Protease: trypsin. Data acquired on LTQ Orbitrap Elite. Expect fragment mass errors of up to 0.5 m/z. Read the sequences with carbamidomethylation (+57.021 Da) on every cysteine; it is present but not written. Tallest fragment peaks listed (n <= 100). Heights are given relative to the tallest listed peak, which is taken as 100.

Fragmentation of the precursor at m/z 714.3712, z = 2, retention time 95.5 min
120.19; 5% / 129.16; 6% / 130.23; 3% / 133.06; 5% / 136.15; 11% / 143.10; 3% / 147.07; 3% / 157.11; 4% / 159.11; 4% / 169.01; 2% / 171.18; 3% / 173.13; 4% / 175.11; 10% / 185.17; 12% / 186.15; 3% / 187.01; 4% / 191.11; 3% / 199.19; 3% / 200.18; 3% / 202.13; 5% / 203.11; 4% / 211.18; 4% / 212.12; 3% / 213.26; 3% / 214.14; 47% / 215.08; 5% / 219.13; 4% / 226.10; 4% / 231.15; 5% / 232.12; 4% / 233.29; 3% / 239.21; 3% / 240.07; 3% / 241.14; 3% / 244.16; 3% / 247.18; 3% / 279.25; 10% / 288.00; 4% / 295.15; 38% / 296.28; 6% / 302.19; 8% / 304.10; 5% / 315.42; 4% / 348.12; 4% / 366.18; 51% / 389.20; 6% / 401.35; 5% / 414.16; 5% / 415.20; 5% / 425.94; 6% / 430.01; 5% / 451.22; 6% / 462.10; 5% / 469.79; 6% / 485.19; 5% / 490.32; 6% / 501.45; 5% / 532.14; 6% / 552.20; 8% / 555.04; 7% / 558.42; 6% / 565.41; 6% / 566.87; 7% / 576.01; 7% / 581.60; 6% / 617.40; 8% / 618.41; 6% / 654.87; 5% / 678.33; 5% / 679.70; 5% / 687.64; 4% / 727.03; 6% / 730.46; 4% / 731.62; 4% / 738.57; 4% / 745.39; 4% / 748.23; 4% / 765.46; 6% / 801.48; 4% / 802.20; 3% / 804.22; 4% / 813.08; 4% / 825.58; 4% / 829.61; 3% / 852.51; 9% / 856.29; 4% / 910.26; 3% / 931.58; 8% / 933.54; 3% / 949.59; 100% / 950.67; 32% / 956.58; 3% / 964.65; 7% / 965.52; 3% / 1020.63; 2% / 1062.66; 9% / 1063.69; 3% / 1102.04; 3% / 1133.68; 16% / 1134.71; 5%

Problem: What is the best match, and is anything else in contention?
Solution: FM(ox)ALPSFSSVLGR
Estimated probability: 0.99

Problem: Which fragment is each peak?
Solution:
ion	m/z
y1-18	157.11
y1	175.11
y2-18	214.14
y2	232.12
b2	295.15
b3-18	348.12
b3	366.18
y7	765.46
y8	852.51
y9-18	931.58
y9	949.59
y9+i	950.67
y10	1062.66
y10+i	1063.69
y11	1133.68
y11+i	1134.71

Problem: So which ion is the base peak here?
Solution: The ion observed at m/z 949.59 is y9. It represents the last 9 residues (PSFSSVLGR), charge 1+.

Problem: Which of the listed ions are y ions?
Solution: y1, y2, y7, y8, y9, y10 and y11.